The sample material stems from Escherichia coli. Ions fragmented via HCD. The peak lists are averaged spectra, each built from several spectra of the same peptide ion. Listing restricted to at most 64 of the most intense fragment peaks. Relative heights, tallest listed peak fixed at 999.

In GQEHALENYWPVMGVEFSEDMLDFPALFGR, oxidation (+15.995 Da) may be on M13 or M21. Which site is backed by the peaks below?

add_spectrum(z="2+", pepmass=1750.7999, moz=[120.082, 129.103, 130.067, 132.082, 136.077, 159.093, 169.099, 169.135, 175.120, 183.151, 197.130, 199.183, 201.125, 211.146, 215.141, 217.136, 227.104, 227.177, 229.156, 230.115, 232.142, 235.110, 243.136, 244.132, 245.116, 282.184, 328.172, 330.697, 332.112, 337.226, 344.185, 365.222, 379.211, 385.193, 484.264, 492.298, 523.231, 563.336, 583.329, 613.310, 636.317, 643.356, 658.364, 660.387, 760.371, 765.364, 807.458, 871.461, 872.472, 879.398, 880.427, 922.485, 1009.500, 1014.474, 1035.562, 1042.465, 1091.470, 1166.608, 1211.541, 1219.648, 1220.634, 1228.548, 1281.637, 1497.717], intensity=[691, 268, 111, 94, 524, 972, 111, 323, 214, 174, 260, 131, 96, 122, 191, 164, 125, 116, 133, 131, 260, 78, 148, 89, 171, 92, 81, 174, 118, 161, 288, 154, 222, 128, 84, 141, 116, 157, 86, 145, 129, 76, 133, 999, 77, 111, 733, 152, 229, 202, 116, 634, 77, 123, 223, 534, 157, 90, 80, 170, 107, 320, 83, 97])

The location is M13: GQEHALENYWPVM(+15.99)GVEFSEDMLDFPALFGR. Placement on M13 fits y10 at 1166.608, y11 at 1281.637 and y13 at 1497.717; placement on M21 does not.

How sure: secure
Annotation:
120.082: Imm-F
136.077: Imm-Y
159.093: Imm-W
169.099: int. PA
169.135: int. PV-28
175.120: y1
197.130: int. PV
215.141: int. LE-28
232.142: y2
235.110: int. FS
243.136: int. LE
282.184: int. PAL
332.112: int. SED
379.211: y3
492.298: y4
523.231: b5
563.336: y5
636.317: b6
643.356: y6-17
660.387: y6
765.364: b7
807.458: y7
879.398: b8
922.485: y8
1014.474: a9
1035.562: y9
1042.465: b9
1166.608: y10
1228.548: b10
1281.637: y11
1497.717: y13